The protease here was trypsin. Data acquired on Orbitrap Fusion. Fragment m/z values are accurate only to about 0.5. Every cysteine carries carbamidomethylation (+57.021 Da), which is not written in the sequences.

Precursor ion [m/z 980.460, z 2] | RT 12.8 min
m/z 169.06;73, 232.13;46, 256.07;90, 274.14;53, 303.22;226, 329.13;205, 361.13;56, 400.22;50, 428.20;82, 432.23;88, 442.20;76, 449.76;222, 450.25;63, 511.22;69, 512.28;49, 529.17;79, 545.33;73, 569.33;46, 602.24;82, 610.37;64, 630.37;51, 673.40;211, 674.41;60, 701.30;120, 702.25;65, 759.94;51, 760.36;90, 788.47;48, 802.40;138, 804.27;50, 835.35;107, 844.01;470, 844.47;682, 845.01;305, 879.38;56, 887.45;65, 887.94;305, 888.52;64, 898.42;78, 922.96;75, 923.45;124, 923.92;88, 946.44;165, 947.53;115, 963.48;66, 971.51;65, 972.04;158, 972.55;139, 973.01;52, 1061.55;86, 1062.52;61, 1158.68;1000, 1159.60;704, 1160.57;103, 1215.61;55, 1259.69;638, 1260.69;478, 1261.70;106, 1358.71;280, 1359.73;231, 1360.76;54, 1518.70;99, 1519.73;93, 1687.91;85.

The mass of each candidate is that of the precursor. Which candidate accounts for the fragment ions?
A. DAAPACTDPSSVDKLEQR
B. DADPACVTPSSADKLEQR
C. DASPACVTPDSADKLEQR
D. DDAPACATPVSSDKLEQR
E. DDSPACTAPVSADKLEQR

(C)
Series b and y, matched ions: 10 for A, 9 for B, 21 for C, 12 for D and 7 for E.

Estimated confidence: almost certain
Peaks accounted for: {"y10": 1158.68, "y10+i": 1159.60, "y11": 1259.69, "y11+i": 1260.69, "y15^2": 844.01, "y12": 1358.71, "y12+i": 1359.73, "y2": 303.22, "y5": 673.40, "y8": 946.44, "b8": 802.40, "b7": 701.30, "y8+i": 947.53, "y13": 1518.70, "y13+i": 1519.73, "b3-H2O": 256.07, "y13^2": 760.36, "y3": 432.23, "y9": 1061.55, "b6": 602.24, "b5": 442.20, "y17^2": 922.96, "y4": 545.33, "b2-H2O": 169.06, "y16^2": 887.45, "b7+i": 702.25, "prec-H2O^2": 971.51, "y9+i": 1062.52, "y5+i": 674.41, "b3": 274.14, "y11^2": 630.37, "y6": 788.47}